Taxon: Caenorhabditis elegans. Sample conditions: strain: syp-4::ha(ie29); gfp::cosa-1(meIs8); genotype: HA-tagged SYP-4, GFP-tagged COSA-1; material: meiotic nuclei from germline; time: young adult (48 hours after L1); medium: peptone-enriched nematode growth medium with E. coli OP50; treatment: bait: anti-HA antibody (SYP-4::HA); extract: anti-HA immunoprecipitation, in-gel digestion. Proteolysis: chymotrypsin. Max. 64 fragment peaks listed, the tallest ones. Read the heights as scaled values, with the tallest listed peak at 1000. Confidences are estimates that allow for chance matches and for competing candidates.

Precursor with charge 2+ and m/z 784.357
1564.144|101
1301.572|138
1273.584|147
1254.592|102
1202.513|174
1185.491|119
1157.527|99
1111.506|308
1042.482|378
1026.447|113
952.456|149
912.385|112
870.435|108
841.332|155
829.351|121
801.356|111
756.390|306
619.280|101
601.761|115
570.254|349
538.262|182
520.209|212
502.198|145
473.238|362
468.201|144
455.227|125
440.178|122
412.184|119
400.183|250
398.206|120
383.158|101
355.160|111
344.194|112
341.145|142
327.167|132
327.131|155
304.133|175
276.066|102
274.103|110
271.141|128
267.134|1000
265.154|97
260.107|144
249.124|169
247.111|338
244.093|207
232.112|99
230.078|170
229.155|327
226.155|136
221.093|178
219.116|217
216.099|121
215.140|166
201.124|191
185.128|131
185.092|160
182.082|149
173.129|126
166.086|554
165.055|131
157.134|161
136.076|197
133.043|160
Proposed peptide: TKNEPSVNGDC[Carbamidomethyl]VTF
Estimated confidence: 0.99
Modified residues: carbamidomethylation on C11
Molecular formula: C65H102N18O25S
Neutral mass: 1566.699 Da
Order not shown by the fragments: T1-N3, P5-V7, G9-D10
Fragment ions: y1 = 166.09, y2 = 267.13, b3 = 344.19, b4 = 473.24, b7 = 756.39, b8 = 870.44, b10 = 1042.48, b11 = 1202.51, b11++ = 601.76, b12 = 1301.57, y2-H2O = 249.12, b3-NH3 = 327.17, b4-H2O = 455.23, b11-NH3 = 1185.49, a12 = 1273.58, internal VNG = 271.14, internal NEP = 341.15, internal PSVN = 398.21, internal PSVNGD = 570.25, imm. C(cam) = 133.04